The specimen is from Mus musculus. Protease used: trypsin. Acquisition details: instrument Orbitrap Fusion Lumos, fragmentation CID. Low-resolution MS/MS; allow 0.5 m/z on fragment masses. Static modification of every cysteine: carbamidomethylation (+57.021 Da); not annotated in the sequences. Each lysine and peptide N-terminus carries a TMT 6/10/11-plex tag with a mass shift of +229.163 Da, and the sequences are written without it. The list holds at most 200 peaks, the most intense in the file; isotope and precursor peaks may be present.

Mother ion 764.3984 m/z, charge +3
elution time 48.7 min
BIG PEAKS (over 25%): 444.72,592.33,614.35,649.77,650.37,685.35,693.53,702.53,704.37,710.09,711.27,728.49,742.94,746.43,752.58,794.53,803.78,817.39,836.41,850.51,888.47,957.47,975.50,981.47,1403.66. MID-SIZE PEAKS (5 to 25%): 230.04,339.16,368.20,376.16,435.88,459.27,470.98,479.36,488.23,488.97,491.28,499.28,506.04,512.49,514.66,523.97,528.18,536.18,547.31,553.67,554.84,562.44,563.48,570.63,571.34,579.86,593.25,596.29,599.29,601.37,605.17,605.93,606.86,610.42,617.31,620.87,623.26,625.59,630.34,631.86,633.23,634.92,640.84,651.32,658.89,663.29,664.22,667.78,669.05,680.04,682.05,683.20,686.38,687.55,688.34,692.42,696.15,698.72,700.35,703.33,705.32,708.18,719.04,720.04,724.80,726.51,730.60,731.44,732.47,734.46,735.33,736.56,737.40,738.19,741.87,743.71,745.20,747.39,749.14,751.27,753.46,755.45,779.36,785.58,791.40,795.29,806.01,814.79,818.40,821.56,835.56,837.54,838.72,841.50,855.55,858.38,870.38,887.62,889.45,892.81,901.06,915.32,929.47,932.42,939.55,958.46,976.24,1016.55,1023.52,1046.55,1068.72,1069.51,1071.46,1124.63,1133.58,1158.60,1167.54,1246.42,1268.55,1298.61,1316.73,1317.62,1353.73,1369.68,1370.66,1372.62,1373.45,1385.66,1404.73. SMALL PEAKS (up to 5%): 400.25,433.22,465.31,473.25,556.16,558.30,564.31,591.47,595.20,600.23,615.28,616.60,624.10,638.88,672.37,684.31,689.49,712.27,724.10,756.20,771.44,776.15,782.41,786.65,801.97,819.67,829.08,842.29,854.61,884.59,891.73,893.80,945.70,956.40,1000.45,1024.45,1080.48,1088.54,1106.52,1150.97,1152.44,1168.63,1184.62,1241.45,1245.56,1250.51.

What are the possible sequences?
TNATSPGVNSSASPQATDK (prob. 0.99)

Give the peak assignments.
y1+ (376.16), y6++ (444.72), y2-H2O+ (473.25), a3+ or y7++ (488.23), y2+ (491.28), b3-NH3+ (499.28), b10++ (579.86), y3+ (592.33), y3+ 13C (593.25), b4-H2O+ (599.29), b4-H2O+ 13C (600.23), b4+ (617.31), b12-H2O++ (649.77), y4+ (663.29), y4+ 13C (664.22), y11++ (667.78), b13++ (702.53), b5+ (704.37), b5+ 13C (705.32), b14-H2O++ (741.87), y5+ (791.40), y14++ (794.53), b15++ (814.79), b16++ (850.51), b7+ (858.38), y6+ (888.47), y6+ 13C (889.45), b17++ (901.06), a8+ (929.47), b8+ (957.47), y7+ (975.50), y18++ (981.47), y8+ (1046.55), b9+ (1071.46), y9+ (1133.58), b10+ (1158.60), b11+ (1245.56), b12-H2O+ (1298.61), b12+ (1316.73), b12+ 13C (1317.62), b13+ (1403.66), b13+ 13C (1404.73)

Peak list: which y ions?
y1, y2, y3, y4, y5, y6, y7, y8, y9, y11, y14 and y18.

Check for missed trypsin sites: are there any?
It has none.